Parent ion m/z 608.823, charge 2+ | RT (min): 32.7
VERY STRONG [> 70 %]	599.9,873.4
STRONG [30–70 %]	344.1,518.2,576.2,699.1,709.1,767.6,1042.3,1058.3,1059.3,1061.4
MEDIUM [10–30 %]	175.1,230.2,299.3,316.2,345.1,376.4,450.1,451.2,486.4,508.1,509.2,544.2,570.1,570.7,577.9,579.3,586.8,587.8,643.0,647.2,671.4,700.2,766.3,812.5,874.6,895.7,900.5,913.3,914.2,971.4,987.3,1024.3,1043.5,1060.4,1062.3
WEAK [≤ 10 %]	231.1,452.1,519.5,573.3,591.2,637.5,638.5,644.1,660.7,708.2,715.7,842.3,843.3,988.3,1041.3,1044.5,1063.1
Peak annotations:
175.1 y1
316.2 a1
344.1 b1
518.2 y4
570.1 b3
599.9 precursor-H2O²⁺
647.2 y5
699.1 b4
700.2 b4 13C
812.5 b5
873.4 y7
874.6 y7 13C
913.3 b6
1024.3 b7-H2O
1042.3 b7
1043.5 b7 13C
Match: (+229.16)-NPEELTER - confident
Molecular formula: C48[13C]4H86N13[15N]O19
Monoisotopic mass: 1215.6298 Da
Cleavages seen: 6 of 7
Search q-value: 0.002
Taxon: Mus musculus
Measured neutral mass: 1215.631 Da

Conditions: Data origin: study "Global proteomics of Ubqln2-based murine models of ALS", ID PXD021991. Species listed for the study: Homo sapiens and Mus musculus. Recorded for this sample: material: hippocampus; tmt channels: Ubqln2 knockout and wild type littermates mixed; method: TMT10-plex SPS-MS3, Orbitrap Fusion; fraction: 5. The proteins were cleaved with trypsin. Frag. method: CID. Fragments were measured at unit resolution, so match them within 0.5 m/z.